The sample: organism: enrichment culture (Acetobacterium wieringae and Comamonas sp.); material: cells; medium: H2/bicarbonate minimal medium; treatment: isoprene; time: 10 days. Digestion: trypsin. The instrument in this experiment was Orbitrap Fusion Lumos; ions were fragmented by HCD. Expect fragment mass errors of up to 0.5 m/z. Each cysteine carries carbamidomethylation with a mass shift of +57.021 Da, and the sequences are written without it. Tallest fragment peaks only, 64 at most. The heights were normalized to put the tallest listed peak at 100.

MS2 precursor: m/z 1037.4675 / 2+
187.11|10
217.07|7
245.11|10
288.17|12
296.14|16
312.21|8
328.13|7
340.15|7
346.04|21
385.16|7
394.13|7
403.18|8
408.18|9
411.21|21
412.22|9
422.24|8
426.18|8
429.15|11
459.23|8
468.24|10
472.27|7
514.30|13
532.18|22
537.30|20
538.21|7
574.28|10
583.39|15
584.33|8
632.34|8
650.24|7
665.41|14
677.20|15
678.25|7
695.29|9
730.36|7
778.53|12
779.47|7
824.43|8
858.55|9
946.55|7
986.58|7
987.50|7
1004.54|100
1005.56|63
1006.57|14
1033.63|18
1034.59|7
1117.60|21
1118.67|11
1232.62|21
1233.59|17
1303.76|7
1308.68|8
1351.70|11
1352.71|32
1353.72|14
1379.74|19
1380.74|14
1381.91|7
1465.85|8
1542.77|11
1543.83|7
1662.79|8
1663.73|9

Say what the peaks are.
422.24 (y3+) | 537.30 (y4+) | 665.41 (y5+) | 778.53 (y6+) | 1004.54 (y8+) | 1117.60 (y9+) | 1232.62 (y10+) | 1379.74 (y11+) | 1542.77 (y12+) | 187.11 (b2+) | 288.17 (b3+) | 403.18 (b4+) | 532.18 (b5+) | 695.29 (b6+) | 986.58 (y8-H2O+) | 987.50 (y8-NH3+) | 385.16 (b4-H2O+) | 514.30 (b5-H2O+) | 677.20 (b6-H2O+) | 824.43 (b7-H2O+) | 538.21 (y4+ isotope) | 779.47 (y6+ isotope) | 1005.56 (y8+ isotope) | 1118.67 (y9+ isotope) | 1233.59 (y10+ isotope) | 1380.74 (y11+ isotope) | 1543.83 (y12+ isotope)

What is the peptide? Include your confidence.
DATDEYFDIPELQDFQK
How sure: 99%
Other contenders: none

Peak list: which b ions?
b2, b3, b4, b5 and b6.

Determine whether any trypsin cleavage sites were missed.
There are none.

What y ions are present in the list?
y3, y4, y5, y6, y8, y9, y10, y11 and y12.

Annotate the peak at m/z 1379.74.
m/z 1379.74 is y11+: the last 11 residues (FDIPELQDFQK), charge 1+.